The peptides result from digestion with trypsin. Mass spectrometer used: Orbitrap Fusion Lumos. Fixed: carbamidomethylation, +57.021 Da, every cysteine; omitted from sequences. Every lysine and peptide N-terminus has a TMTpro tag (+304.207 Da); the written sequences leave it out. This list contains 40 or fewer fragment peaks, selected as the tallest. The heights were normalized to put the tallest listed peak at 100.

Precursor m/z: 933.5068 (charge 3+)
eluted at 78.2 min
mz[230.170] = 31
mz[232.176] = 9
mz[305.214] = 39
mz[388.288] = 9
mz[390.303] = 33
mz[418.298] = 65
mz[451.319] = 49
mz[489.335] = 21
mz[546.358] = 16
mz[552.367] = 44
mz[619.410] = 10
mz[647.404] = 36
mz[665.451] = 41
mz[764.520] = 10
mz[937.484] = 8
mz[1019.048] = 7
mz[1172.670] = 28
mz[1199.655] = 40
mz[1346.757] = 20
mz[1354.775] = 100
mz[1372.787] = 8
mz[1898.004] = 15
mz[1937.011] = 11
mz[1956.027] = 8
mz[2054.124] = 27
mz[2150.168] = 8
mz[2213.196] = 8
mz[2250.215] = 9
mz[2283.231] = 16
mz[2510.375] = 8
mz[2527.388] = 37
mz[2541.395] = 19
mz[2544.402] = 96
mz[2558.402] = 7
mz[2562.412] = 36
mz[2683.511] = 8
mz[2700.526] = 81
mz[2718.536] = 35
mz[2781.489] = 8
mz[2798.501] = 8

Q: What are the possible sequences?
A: IAGTPGTGGRLS(ph)PENNQVLTK, 98%

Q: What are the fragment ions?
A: b12-98 1354.78 | b1 418.30 | y1 451.32 | y2 552.37 | y3 665.45 | whole tag 305.21 | b4 647.40 | a1 390.30 | b10 1172.67 | y17-98 2054.12 | b2 489.34 | y9 1346.76 | b3 546.36 | y20-98 2283.23 | b17-98 1937.01 | y4 764.52 | a4 619.41 | b20-98 2250.22 | precursor 2798.50

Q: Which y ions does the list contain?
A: y1, y2, y3, y4 and y9.

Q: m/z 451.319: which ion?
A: Peak at m/z 451.319, assigned y1: the last residue (K), charge 1+.

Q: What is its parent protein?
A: Transcription initiation factor TFIID subunit 12 (Taf12, Q8VE65), residues 40 to 60.